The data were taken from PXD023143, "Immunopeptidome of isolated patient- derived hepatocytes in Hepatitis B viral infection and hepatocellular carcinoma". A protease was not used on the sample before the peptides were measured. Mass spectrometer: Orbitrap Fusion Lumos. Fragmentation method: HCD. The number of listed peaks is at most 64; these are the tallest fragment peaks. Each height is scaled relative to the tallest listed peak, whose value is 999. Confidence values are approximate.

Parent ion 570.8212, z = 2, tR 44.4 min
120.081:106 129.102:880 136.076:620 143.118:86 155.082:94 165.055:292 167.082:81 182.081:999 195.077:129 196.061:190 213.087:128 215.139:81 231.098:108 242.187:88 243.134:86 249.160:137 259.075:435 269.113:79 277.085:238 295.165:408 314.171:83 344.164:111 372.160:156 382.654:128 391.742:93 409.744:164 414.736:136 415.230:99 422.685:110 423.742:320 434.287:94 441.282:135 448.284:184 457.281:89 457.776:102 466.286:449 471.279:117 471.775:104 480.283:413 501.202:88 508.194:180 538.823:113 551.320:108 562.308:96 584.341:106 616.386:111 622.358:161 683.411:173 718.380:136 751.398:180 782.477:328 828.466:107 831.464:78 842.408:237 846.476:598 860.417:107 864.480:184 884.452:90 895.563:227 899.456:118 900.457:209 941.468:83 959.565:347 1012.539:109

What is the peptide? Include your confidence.
#1 KLKVM(+15.99)TELY (confidence 90%)
#2 KISM(+15.99)LEKIY (confidence 10%)

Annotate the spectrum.
- 136.076: immonium Y
- 182.081: y(1)
- 242.187: b(2)
- 295.165: y(2)
- 414.736: b(7)-H2O++
- 415.230: b(7)-NH3++
- 423.742: b(7)++
- 471.279: b(8)-H2O++
- 471.775: b(8)-NH3++
- 480.283: b(8)++
- 538.823: precursor-CH4SO++
- 562.308: precursor-NH3++
- 616.386: b(5)
- 782.477: b(7)-CH4SO
- 828.466: b(7)-H2O
- 846.476: b(7)
- 895.563: b(8)-CH4SO
- 899.456: y(7)
- 959.565: b(8)
- 1012.539: y(8)
Probable co-eluting peptide: EM(+15.99)IEAAKAVY, 2+, precursor 570.78. Ions: b(2) 277.085, y(5) 551.320, y(6) 622.358, y(7) 751.398, b(8) 860.417, y(8) 864.480